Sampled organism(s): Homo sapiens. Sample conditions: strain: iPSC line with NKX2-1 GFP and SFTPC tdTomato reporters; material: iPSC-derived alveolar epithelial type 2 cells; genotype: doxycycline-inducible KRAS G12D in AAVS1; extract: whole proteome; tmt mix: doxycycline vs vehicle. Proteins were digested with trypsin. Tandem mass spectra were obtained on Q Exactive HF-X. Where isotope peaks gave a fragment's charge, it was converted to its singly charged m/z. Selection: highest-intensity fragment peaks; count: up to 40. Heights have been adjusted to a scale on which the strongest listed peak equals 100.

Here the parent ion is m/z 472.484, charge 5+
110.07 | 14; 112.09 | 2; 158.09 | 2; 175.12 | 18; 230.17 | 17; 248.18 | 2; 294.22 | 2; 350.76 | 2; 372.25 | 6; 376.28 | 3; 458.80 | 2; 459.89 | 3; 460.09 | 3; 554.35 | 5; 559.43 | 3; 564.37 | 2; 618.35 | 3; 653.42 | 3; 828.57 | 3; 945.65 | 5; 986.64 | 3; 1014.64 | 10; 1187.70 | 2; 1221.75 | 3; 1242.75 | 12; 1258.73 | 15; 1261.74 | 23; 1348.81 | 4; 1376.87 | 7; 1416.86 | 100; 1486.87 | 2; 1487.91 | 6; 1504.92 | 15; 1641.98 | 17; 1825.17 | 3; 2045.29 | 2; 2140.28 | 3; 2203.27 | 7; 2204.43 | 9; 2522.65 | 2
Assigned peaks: 175.12 [y1] | 1641.98 [y10] | 230.17 [tag ion] | 1504.92 [y9] | 110.07 [Imm-H] | 1376.87 [y8] | 372.25 [b2] | 1487.91 [y9-NH3] | 554.35 [b4-CH4SO] | 618.35 [b4] | 653.42 [b5-CH4SO] | 112.09 [Imm-R-NH3] | 158.09 [y1-NH3]
Best match: [TMT6plex]-AAVM[Oxidation]VHQLSK[TMT6plex]K[TMT6plex]EASR 90%
Modifications: a TMT 6/10/11-plex tag on the N-terminus, oxidation on M4, a TMT 6/10/11-plex tag on K10 and a TMT 6/10/11-plex tag on K11
Chemical formula: C94[13C]12H183N26[15N]3O28S
Monoisotopic mass: 2357.3822 Da
Bond coverage: 6 of 14
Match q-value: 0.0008
Protein: Catenin beta-1 (CTNNB1, P35222)
Species: Homo sapiens
Measured neutral mass: 2357.384 Da